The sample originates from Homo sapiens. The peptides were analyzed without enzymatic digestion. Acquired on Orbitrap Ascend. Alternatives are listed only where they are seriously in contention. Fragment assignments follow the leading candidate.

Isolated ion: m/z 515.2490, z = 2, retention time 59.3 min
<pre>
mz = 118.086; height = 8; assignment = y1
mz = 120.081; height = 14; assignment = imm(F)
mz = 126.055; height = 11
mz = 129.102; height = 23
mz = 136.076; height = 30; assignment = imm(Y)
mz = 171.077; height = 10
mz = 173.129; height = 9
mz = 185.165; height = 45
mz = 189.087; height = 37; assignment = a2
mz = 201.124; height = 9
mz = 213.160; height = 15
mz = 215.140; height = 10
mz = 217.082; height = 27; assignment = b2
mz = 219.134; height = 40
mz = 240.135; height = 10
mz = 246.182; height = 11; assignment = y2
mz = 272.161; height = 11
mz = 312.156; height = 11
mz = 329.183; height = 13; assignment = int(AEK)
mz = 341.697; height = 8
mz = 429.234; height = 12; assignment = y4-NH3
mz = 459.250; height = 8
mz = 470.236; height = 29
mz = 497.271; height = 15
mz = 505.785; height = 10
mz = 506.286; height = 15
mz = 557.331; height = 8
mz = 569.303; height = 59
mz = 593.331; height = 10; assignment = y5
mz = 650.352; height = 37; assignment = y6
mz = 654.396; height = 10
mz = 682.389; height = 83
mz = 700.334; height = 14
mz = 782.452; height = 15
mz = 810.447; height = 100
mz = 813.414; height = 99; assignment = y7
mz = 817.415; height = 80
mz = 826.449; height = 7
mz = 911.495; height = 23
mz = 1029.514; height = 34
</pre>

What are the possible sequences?
#1 SEYGFAEKV - very strong, 99%